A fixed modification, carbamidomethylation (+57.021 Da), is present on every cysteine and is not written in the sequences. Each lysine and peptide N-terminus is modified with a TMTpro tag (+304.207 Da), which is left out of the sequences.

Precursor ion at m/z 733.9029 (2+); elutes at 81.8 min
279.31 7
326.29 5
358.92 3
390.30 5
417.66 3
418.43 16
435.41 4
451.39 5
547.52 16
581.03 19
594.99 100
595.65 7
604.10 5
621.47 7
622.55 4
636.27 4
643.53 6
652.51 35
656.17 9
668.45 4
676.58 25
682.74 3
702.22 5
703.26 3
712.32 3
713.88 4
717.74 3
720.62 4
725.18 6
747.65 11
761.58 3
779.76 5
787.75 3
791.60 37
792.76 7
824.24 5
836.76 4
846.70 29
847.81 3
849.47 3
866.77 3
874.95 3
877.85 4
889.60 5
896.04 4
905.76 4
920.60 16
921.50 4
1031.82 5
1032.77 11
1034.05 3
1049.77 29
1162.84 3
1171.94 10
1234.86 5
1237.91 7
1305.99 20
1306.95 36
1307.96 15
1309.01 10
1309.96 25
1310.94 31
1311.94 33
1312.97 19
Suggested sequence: LEEAVWRPY
Match probability: 0.99
Mods: only the fixed ones
Monoisotopic mass: 1465.7890 Da
Error: +1.5 ppm
Stretches of unproven order: P8-Y9
Annotation:
b7^2+: 594.99
y6: 791.60
b5: 846.70
y8: 1049.77
b3: 676.58
b1: 418.43
y7: 920.60
b2: 547.52
b6: 1032.77
b4: 747.65
b7-NH3: 1171.94
y6 isotope: 792.76
y4: 621.47
y2: 279.31
parent-H2O^2+: 725.18
y5: 720.62
y3: 435.41
y7 isotope: 921.50
b5 isotope: 847.81

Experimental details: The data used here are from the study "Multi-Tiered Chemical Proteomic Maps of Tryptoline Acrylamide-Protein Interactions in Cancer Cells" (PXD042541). Sampled organism(s): Homo sapiens. Conditions of this sample: strain: Ramos; material: cells. Enzyme: trypsin. Fragmented by CID. The fragment scans are low resolution (about ±0.5 m/z).